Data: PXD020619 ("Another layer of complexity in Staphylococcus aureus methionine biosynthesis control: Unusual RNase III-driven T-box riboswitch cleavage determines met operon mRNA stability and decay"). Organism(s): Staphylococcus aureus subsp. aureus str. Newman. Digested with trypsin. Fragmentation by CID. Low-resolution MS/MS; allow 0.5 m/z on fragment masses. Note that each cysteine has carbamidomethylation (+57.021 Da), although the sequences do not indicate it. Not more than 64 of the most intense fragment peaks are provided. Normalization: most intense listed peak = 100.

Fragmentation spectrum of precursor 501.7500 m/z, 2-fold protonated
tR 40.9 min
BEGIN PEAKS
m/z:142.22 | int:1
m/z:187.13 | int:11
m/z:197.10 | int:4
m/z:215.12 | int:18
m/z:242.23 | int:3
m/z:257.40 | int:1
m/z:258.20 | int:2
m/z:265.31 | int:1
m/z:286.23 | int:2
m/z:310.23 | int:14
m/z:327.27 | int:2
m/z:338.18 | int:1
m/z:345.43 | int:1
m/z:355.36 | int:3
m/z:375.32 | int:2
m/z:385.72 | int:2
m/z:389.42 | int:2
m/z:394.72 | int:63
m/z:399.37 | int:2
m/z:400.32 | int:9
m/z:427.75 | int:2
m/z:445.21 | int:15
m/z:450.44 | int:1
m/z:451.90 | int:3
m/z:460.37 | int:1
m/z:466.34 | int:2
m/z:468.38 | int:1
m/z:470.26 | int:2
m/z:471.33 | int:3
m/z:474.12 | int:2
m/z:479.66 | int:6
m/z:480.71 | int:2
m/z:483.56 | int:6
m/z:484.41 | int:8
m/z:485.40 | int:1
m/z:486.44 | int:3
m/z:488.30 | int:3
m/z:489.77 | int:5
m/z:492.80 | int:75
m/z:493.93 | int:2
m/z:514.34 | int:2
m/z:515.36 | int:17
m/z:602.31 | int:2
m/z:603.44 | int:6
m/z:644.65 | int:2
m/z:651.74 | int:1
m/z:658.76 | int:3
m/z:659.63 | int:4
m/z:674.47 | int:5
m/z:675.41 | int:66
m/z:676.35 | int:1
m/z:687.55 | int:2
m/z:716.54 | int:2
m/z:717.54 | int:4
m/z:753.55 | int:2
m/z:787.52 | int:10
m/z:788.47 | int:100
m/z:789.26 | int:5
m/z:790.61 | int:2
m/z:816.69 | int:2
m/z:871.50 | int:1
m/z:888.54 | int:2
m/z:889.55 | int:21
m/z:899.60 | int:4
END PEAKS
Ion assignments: 788.47 is y6; 492.80 is precursor-H2O²⁺; 675.41 is y5; 394.72 is y6²⁺; 889.55 is y7; 215.12 is b2; 515.36 is y4; 445.21 is y7²⁺; 310.23 is b3-H2O; 187.13 is a2; 400.32 is y3; 603.44 is b5; 197.10 is b2-H2O; 717.54 is b6; 488.30 is b4; 471.33 is b4-NH3; 470.26 is b4-H2O; 676.35 is y5 M+1
Likeliest peptide: ITLCDNTR[+10.0083]
Reliability: 99%
Molecular formula: C33[13C]6H69N9[15N]4O15S; Theoretical neutral mass: 1001.4839 Da; Error: +1.5 ppm; Explained intensity: 78%; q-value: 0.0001; Measured neutral mass: 1001.485 Da; Order taken from the database: T7-R8